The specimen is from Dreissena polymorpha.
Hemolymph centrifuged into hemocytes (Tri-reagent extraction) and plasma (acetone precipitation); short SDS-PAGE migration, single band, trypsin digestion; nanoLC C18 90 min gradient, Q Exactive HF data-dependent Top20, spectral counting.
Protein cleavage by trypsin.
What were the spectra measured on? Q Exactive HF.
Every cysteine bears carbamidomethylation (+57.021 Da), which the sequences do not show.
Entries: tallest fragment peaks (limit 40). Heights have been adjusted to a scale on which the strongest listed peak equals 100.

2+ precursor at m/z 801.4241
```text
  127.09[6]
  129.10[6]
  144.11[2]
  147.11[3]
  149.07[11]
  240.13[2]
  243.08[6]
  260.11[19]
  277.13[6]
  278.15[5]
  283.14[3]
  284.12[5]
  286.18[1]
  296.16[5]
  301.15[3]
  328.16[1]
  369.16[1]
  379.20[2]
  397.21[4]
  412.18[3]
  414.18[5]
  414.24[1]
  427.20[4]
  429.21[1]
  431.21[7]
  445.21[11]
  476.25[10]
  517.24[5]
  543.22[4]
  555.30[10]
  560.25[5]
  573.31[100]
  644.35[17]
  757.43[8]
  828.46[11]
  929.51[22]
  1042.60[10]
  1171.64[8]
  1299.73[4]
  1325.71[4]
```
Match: MQK[Carbamyl]EITALAPPTMK
Confidence: probable, 90%
Monoisotopic mass: 1600.8317 Da; Error: +1.2 ppm; Observed mass: 1600.834 Da; Order not fixed by the main ion series: M1-Q2
Ion assignments:
m/z 147.11: y1
m/z 278.15: y2
m/z 379.20: y3
m/z 476.25: y4
m/z 573.31: y5
m/z 644.35: y6
m/z 757.43: y7
m/z 828.46: y8
m/z 929.51: y9
m/z 1042.60: y10
m/z 1171.64: y11
m/z 260.11: b2
m/z 431.21: b3
m/z 560.25: b4
m/z 129.10: y1-H2O
m/z 555.30: y5-H2O
m/z 1325.71: y12-NH3
m/z 243.08: b2-NH3
m/z 414.18: b3-NH3
m/z 543.22: b4-NH3
m/z 283.14: internal K[Carbamyl]E-H2O
m/z 286.18: internal ITA
m/z 296.16: internal PPT
m/z 301.15: internal K[Carbamyl]E
m/z 414.24: internal K[Carbamyl]EI
m/z 427.20: internal PPTM
m/z 429.21: internal QK[Carbamyl]E